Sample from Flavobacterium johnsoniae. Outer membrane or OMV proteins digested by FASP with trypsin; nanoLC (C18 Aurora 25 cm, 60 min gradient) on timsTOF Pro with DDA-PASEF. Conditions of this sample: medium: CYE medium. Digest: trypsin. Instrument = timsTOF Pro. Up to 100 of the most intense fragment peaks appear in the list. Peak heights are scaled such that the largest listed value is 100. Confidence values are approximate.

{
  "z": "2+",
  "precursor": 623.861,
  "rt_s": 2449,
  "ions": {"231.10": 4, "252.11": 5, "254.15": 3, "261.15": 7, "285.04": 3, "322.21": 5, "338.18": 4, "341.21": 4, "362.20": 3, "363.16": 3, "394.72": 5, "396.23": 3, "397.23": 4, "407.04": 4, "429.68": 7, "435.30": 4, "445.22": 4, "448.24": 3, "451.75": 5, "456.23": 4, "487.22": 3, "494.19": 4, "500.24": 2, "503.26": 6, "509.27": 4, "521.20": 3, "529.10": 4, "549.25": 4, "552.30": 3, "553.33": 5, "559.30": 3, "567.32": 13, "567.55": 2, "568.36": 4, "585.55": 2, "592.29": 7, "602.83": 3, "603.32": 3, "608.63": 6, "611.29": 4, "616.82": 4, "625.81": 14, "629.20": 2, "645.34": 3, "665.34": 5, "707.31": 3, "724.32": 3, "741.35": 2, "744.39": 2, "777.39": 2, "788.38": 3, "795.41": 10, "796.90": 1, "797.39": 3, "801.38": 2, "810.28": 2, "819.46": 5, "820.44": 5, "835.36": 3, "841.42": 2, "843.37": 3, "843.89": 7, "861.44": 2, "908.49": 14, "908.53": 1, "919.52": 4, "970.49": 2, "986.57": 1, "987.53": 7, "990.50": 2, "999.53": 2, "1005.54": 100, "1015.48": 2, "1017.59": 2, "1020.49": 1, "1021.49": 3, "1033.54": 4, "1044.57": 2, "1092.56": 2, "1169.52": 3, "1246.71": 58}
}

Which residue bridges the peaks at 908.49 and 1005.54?
The step is 97.05; proline (P) has residue mass 97.05 and matches it.

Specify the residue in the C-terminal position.
K (lysine).

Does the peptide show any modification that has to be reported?
The answer is no.

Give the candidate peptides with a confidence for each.
LKPIGQTFTNK [very strong]

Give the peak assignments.
y2 (261.15), b3-17 (322.21), y3 (362.20), int PIGQ (396.23), b4-17 (435.30), y4 (509.27), y10(2+) (567.32), y7-18 (777.39), y7 (795.41), y8 (908.49), b9 (986.57), y9-18 (987.53), y9 (1005.54), prec (1246.71)

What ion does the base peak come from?
m/z 1005.54 = y9; the last 9 residues (PIGQTFTNK), charge 1+.

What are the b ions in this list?
b9.

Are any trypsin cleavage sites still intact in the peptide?
None were missed.